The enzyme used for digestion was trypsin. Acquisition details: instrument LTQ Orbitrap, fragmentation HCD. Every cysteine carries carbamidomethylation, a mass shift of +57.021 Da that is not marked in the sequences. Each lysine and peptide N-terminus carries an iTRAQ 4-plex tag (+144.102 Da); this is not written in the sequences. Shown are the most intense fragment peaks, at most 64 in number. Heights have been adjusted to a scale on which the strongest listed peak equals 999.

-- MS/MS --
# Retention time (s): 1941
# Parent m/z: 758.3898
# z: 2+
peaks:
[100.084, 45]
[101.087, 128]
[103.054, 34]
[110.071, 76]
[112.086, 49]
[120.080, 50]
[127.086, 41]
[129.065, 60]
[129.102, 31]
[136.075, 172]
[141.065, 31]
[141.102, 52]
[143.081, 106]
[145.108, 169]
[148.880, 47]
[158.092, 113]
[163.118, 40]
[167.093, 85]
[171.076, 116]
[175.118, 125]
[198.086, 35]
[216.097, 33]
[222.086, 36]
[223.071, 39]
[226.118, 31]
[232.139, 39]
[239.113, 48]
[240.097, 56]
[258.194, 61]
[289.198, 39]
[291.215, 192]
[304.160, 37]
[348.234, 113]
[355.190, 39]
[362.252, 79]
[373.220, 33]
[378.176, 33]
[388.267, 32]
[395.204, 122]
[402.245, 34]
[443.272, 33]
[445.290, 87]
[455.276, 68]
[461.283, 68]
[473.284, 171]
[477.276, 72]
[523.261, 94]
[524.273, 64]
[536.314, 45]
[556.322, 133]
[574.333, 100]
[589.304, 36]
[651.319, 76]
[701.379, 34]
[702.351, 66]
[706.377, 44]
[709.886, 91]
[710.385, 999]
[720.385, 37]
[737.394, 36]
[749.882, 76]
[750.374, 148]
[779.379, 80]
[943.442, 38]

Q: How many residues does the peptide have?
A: It contains 11 residues.

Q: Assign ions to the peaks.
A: y1 +R at 175.118; y2 +G at 232.139; y3 +Y at 395.204; y4 +Q at 523.261; y5 +Q at 651.319; y6 +Q at 779.379; b1 +I at 258.194; b3 +SQ at 473.284; b4 +T at 574.333; b5 +Y at 737.394; y1-NH3 at 158.092; y3-NH3 at 378.176; b3-H2O at 455.276; b4-H2O at 556.322; a3 at 445.290; imm. R-NH3 at 112.086; imm. Y at 136.075; intact tag at 145.108

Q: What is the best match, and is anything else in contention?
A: ISQTYQQQYGR (prob. 99%)

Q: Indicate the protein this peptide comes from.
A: Annexin A4 (ANXA4, P09525), residues 124 to 134.